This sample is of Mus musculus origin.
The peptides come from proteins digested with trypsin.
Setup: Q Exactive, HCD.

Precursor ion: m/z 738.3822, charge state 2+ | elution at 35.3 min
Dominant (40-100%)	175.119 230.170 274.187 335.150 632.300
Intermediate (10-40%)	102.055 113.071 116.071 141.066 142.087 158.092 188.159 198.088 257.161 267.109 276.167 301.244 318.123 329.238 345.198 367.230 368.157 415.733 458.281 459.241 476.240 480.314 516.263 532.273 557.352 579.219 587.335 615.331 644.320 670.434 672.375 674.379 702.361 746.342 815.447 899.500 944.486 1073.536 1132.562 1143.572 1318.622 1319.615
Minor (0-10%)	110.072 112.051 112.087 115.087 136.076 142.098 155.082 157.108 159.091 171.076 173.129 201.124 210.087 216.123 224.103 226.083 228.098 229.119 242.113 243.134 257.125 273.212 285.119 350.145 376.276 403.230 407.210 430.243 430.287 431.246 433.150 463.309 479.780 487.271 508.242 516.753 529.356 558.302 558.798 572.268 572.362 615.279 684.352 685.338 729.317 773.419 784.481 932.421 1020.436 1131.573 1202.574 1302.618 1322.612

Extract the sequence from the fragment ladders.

The precursor's neutral mass is 1474.750 Da, given m/z 738.3822 and charge 2+.

Here is the y series, read from the C-terminus and starting from water plus a proton (19.018):
y1 175.119: +156.101 = R
y2 274.187: +99.068 = V
y3 403.230: +129.043 = E
y4 532.273: +129.043 = E
y? 1131.573: +599.300 = a gap, not read here
How far from the last y ion to MH+? 344.18 = D with the terminal +229.16

b series, reading in from the N-terminus, initial value a proton (1.007):
b1 345.198: +344.191 = D with the terminal +229.16
b2 459.241: +114.043 = N
b3 516.263: +57.022 = G
b4 615.331: +99.068 = V
b5 702.361: +87.030 = S
b6 815.447: +113.086 = L/I
b7 944.486: +129.039 = E
b8 1073.536: +129.050 = E
b9 1202.574: +129.038 = E
MH+ - H2O - last b ion: 255.17 = perhaps R + V (order unknown)

Match: [TMT6plex]-DNGVSLEEEVR, calculated mass 1474.747 Da. Caveat: nothing in these steps tells L from I.

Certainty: 99%
Fragment assignments: 102.055: imm E, 112.087: imm R-NH3, 157.108: y1-H2O, 158.092: y1-NH3, 175.119: y1, 230.170: cleaved tag, 257.161: y2-NH3, 274.187: y2, 345.198: b1, 403.230: y3, 431.246: a2, 459.241: b2, 516.263: b3, 532.273: y4, 587.335: a4, 615.331: b4, 684.352: b5-H2O, 685.338: b5-NH3, 702.361: b5, 815.447: b6, 944.486: b7, 1073.536: b8, 1131.573: y10, 1202.574: b9